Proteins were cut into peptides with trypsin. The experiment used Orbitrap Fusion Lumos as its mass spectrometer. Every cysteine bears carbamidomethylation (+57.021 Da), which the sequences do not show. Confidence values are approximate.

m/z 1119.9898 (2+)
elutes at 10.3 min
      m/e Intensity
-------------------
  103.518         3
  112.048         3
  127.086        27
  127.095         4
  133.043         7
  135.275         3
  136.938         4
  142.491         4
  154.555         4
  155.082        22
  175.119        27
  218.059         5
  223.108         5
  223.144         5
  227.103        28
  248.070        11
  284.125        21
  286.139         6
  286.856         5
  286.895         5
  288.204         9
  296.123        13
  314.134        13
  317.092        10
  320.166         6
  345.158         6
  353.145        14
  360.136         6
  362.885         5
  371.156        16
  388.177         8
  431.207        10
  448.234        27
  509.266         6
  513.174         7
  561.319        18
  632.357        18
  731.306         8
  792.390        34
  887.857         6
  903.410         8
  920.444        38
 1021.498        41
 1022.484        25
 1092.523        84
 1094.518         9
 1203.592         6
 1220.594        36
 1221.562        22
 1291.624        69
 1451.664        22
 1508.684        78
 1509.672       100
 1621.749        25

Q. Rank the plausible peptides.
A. GPESCSLGCAQATQCALCLR
Estimated confidence: very strong, 99%

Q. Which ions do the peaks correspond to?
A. 127.086: a2 | 133.043: imm C(cam) | 155.082: b2 | 175.119: y1 | 218.059: int(GC) | 227.103: int(PE) | 248.070: int(SC) | 284.125: b3 | 288.204: y2 | 296.123: int(PES-H2O) | 314.134: int(PES) | 345.158: int(CAL) | 353.145: b4-H2O | 360.136: int(CAQ) | 371.156: b4 | 431.207: y3-NH3 | 448.234: y3 | 513.174: b5-H2O | 561.319: y4 | 632.357: y5 | 731.306: b7 | 792.390: y6 | 903.410: y7-NH3 | 920.444: y7 | 1021.498: y8 | 1092.523: y9 | 1220.594: y10 | 1291.624: y11 | 1451.664: y12 | 1508.684: y13 | 1621.749: y14

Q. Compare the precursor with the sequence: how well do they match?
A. Theoretical m/z = 1119.9898, thus error = 0.0 ppm.

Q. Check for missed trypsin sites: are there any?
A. Missed sites: 0.